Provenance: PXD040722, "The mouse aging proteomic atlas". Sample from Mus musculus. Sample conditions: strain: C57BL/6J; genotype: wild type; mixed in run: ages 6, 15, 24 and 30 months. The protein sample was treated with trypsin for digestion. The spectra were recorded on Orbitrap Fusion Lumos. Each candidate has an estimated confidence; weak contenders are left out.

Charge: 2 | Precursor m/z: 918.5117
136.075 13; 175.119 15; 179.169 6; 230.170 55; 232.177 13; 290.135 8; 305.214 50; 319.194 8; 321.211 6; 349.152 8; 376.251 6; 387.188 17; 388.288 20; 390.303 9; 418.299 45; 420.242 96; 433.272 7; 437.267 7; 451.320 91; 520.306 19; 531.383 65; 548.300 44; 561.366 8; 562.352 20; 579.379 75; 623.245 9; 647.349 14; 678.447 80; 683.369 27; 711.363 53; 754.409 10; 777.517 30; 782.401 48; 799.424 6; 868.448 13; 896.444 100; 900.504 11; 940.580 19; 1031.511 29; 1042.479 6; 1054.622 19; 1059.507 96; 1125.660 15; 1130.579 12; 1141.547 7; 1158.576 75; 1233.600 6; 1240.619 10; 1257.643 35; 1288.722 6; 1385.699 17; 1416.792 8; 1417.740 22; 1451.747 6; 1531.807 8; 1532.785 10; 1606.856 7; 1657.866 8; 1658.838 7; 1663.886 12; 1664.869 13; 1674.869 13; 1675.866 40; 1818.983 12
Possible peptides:
- [TMTpro]-DQYANYVVQK[TMTpro] (99%)
Modifications: a TMTpro tag on the N-terminus and a TMTpro tag on K10
Error: +0.8 ppm
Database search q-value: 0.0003
Observed mass: 1835.009 Da
Residues the ladder does not order: none
Explained peaks: {"451.320": "y1", "579.379": "y2", "678.447": "y3", "777.517": "y4", "940.580": "y5", "1054.622": "y6", "1125.660": "y7", "1288.722": "y8", "1416.792": "y9", "420.242": "b1", "548.300": "b2", "711.363": "b3", "782.401": "b4", "896.444": "b5", "1059.507": "b6", "1158.576": "b7", "1257.643": "b8", "1385.699": "b9", "561.366": "y2-H2O", "562.352": "y2-NH3", "1042.479": "b6-NH3", "1141.547": "b7-NH3", "1240.619": "b8-NH3", "520.306": "a2", "683.369": "a3", "754.409": "a4", "868.448": "a5", "1031.511": "a6", "1130.579": "a7", "349.152": "internal YAN", "136.075": "imm. Y", "305.214": "whole tag"}